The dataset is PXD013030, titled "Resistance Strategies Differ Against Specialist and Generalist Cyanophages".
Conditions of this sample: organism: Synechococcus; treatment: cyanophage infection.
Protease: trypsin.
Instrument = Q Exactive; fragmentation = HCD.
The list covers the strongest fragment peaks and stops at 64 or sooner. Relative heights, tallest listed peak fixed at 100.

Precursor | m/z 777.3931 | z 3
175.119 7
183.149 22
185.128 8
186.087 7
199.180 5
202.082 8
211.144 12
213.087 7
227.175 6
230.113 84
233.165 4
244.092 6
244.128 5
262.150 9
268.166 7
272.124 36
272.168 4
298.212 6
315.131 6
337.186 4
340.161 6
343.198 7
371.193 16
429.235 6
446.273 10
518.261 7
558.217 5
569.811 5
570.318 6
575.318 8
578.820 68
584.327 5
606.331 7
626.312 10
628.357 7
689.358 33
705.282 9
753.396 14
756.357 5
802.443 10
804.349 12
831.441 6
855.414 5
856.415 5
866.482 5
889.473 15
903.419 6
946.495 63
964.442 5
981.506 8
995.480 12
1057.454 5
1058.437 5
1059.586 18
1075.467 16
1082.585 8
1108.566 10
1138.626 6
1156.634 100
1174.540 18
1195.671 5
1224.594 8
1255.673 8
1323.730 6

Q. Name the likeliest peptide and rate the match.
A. GDVVFDQEGQVPLGSINEAISR
Confidence in the match: firm, 99%

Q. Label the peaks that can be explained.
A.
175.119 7 y1+
183.149 22 internal PL-CO
185.128 8 internal AI
186.087 7 internal GQ
199.180 5 ?
202.082 8 ?
211.144 12 internal PL
213.087 7 ?
227.175 6 ?
230.113 84 ?
233.165 4 ?
244.092 6 internal DQ
244.128 5 a3+
262.150 9 y2+
268.166 7 internal PLG
272.124 36 b3+
272.168 4 ?
298.212 6 ?
315.131 6 internal QEG
337.186 4 ?
340.161 6 ?
343.198 7 a4+
371.193 16 b4+
429.235 6 ?
446.273 10 y4+
518.261 7 b5+
558.217 5 ?
569.811 5 y11-H2O++
570.318 6 y11-H2O++ isotope
575.318 8 y5+
578.820 68 y11++
584.327 5 ?
606.331 7 ?
626.312 10 ?
628.357 7 y12++
689.358 33 y6+
705.282 9 ?
753.396 14 ?
756.357 5 ?
802.443 10 y7+
804.349 12 ?
831.441 6 ?
855.414 5 ?
856.415 5 ?
866.482 5 ?
889.473 15 y8+
903.419 6 ?
946.495 63 y9+
964.442 5 ?
981.506 8 ?
995.480 12 ?
1057.454 5 b10-H2O+
1058.437 5 b10-NH3+
1059.586 18 y10+
1075.467 16 b10+
1082.585 8 ?
1108.566 10 ?
1138.626 6 y11-H2O+
1156.634 100 y11+
1174.540 18 b11+
1195.671 5 ?
1224.594 8 ?
1255.673 8 ?
1323.730 6 ?

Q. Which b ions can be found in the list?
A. b3, b4, b5, b10 and b11.

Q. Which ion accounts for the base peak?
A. m/z 1156.634 represents y11+, namely the last 11 residues (PLGSINEAISR), charge 1+.